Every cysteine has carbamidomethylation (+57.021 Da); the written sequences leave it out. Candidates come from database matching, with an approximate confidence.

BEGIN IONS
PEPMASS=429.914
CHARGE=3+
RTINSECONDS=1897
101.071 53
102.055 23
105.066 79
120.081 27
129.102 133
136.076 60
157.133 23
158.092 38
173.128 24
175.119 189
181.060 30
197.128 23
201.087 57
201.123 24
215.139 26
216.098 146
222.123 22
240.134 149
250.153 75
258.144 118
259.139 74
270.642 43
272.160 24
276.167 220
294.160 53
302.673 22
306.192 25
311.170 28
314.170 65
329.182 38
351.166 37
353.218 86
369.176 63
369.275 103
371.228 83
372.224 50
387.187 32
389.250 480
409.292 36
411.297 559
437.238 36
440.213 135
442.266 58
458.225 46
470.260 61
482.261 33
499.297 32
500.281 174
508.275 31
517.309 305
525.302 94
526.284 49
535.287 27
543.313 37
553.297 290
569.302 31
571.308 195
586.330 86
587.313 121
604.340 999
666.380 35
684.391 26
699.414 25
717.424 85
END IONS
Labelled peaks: 604.340 is y5; 389.250 is y3; 517.309 is y4; 553.297 is b5-H2O; 276.167 is y2; 571.308 is b5; 175.119 is y1; 500.281 is y4-NH3; 240.134 is b2-H2O; 216.098 is int. SQ; 440.213 is b4-H2O; 587.313 is y5-NH3; 258.144 is b2; 586.330 is y5-H2O; 717.424 is y6; 250.153 is y4-H2O^2; 259.139 is y2-NH3; 314.170 is int. EAL; 369.176 is b3-H2O; 442.266 is y8-H2O^2; 201.087 is int. EA; 101.071 is imm. Q; 294.160 is y5-NH3^2; 372.224 is y3-NH3; 458.225 is b4; 158.092 is y1-NH3; 329.182 is int. KEA; 543.313 is a5; 666.380 is b6-H2O; 499.297 is y4-H2O; 387.187 is b3; 311.170 is int. KEA-H2O; 684.391 is b6; 215.139 is int. LT; 699.414 is y6-H2O; 173.128 is int. IS-CO; 201.123 is int. IS; 197.128 is int. LT-H2O; 102.055 is a1; 302.673 is y5^2
Top hit: EKEALISQLTR
Match confidence: secure, 99%
Modifications: none
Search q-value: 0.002
Neutral mass: 1286.720 Da
Cleavage: one end was not made by the enzyme
Stretches of unproven order: E1-K2

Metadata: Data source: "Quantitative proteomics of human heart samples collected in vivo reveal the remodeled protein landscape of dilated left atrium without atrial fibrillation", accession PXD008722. The sample was sourced from Homo sapiens. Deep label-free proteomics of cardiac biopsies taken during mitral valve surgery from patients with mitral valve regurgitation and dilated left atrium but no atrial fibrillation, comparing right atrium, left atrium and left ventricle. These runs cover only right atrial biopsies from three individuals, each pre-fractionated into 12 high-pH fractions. Sample conditions: material: right atrium biopsy; clinical group: mitral valve regurgitation; fraction: 2. For digestion, trypsin was used. Note that the data were acquired on Q Exactive with HCD fragmentation.